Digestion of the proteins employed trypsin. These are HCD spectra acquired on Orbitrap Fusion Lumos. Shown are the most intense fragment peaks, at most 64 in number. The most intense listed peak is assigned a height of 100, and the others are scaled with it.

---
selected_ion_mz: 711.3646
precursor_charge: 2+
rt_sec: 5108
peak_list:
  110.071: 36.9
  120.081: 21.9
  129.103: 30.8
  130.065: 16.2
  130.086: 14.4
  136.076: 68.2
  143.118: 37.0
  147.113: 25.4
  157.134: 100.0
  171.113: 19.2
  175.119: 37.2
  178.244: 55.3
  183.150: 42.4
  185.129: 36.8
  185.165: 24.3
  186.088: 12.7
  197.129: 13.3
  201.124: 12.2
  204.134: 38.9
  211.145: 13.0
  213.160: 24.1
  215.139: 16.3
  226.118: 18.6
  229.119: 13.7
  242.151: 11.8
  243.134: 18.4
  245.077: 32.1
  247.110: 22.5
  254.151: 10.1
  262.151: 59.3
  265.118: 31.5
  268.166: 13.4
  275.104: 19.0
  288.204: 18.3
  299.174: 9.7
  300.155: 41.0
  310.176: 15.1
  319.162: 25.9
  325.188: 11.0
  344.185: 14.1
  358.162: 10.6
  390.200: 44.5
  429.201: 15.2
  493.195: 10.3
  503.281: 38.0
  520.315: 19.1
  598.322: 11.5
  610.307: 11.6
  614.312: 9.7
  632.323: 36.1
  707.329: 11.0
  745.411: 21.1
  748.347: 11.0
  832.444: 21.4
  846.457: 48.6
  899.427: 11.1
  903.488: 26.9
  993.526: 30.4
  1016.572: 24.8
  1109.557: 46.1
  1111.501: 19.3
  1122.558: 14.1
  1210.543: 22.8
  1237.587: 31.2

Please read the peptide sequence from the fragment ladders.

The precursor appears at m/z 711.3646 with charge 2+; its neutral mass is 1420.715 Da.

Starting from water plus a proton (19.018), the y series reads from the C-terminus:
y1 147.113: +128.095 = K
y2 204.134: +57.021 = G
y3 319.162: +115.028 = D
y4 390.200: +71.038 = A
y5 503.281: +113.081 = L/I
y6 632.323: +129.042 = E
y7 745.411: +113.088 = L/I
y8 846.457: +101.046 = T
y9 993.526: +147.069 = F
y10 1122.558: +129.032 = E
y11 1237.587: +115.029 = D
MH+ - last y ion: 184.13 = a gap consistent with A + L/I

The b-ion series, read from the N-terminus, with a start of 1.007 (one proton):
b2 185.129: +184.122 = a gap consistent with A + L/I
b3 300.155: +115.026 = D
b4 429.201: +129.046 = E

The steps fix {184.122}DEFTLELADGK, where a mass stands for residues that they leave open. I and L are not distinguished.

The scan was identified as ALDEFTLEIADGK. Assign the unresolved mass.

- AL: calculated 184.121, observed 184.122
Peptide mass: 1420.709 Da (calculated).

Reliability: near certain, 99%
Annotation:
147.113: y1
204.134: y2
319.162: y3
390.200: y4
503.281: y5
632.323: y6
745.411: y7
846.457: y8
993.526: y9
1122.558: y10
1237.587: y11
185.129: b2
300.155: b3
429.201: b4
129.103: y1-H2O
130.086: y1-NH3
614.312: y6-H2O
157.134: a2
344.185: int(TLE)
358.162: int(LDE)
493.195: int(DEFT)
120.081: imm(F)